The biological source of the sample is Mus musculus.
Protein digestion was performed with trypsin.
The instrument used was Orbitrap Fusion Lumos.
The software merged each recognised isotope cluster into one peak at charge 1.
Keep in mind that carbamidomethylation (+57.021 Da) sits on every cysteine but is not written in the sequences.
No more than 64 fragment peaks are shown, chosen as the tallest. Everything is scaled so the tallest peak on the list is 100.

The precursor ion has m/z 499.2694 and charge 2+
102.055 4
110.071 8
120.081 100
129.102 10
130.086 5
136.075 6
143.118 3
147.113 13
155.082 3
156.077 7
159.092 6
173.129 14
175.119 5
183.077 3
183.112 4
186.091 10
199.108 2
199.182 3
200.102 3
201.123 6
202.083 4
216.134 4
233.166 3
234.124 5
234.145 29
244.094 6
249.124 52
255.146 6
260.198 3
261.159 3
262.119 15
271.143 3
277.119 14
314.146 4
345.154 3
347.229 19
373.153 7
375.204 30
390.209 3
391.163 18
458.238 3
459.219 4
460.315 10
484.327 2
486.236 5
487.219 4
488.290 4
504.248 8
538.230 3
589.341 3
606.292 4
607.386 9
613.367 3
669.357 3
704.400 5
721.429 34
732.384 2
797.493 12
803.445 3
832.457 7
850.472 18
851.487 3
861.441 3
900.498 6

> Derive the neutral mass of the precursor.
996.524 Da, i.e. (m/z − 1.00728) × 2.

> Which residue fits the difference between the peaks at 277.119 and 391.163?
Taking the difference yields 114.044, in agreement with asparagine (N), residue mass 114.043.

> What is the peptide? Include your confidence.
FENFLISK (0.99)

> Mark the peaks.
E immonium 102.055
F immonium 120.081
y1-H2O 129.102
y1-NH3 130.086
y1 147.113
internal IS-CO 173.129
internal IS-H2O 183.112
internal IS 201.123
y2-H2O 216.134
internal FL-CO 233.166
internal NF-CO 234.124
y2 234.145
internal EN 244.094
a2 249.124
internal FL 261.159
internal NF 262.119
b2 277.119
y3 347.229
b3-H2O 373.153
internal NFL 375.204
b3 391.163
y4 460.315
internal NFLI 488.290
internal ENFL 504.248
b4 538.230
y5 607.386
y6-NH3 704.400
y6 721.429
y7-H2O 832.457
y7 850.472

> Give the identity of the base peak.
At m/z 120.081: F immonium, corresponding to the immonium ion of phenylalanine.